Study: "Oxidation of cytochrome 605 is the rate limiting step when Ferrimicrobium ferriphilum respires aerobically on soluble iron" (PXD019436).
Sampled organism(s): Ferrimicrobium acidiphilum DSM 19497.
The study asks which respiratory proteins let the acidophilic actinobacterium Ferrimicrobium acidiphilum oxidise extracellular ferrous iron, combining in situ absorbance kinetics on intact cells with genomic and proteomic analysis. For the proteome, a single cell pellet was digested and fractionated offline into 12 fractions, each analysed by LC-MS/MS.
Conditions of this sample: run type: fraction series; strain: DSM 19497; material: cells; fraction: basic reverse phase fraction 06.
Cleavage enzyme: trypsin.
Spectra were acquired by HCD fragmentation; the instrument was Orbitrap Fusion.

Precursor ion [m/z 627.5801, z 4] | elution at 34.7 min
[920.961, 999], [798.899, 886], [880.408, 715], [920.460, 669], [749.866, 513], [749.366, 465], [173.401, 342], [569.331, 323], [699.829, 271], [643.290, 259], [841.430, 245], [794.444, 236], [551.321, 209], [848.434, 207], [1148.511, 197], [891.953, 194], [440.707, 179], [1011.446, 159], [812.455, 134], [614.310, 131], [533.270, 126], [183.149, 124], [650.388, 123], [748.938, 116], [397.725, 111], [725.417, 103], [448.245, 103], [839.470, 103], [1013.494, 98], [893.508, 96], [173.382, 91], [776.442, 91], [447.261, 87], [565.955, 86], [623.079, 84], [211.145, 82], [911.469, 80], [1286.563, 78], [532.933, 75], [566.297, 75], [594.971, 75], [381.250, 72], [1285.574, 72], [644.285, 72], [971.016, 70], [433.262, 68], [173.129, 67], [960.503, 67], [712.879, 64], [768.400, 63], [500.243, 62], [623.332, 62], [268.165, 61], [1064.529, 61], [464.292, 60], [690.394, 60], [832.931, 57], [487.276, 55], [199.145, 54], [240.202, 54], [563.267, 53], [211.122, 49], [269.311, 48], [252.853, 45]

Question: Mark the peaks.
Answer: 183.149 (a2); 199.145 (internal-VV); 211.145 (b2); 268.165 (b3); 381.250 (b4); 440.707 (y8 2+); 448.245 (y4); 464.292 (b5-H2O); 532.933 (y14 3+); 533.270 (y14 3+ M+1); 551.321 (b6-H2O); 563.267 (y5); 565.955 (y15 3+); 569.331 (b6); 594.971 (y16 3+); 623.079 (precursor-H2O 4+); 623.332 (precursor-NH3 4+); 643.290 (y11 2+); 650.388 (b7-H2O); 699.829 (y12 2+); 725.417 (b8); 748.938 (b15 2+); 749.366 (y13 2+); 749.866 (y13 2+ M+1); 794.444 (b9-H2O); 798.899 (y14 2+); 812.455 (b9); 848.434 (y15 2+); 880.408 (y8); 891.953 (y16 2+); 893.508 (b10-H2O); 911.469 (y17-H2O 2+); 920.460 (y17 2+); 920.961 (y17 2+ M+1); 1011.446 (y9); 1013.494 (y19 2+); 1148.511 (y10); 1285.574 (y11)

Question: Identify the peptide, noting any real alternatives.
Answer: PLGLTSVGSVVVIHHMPGYDEATK (secure)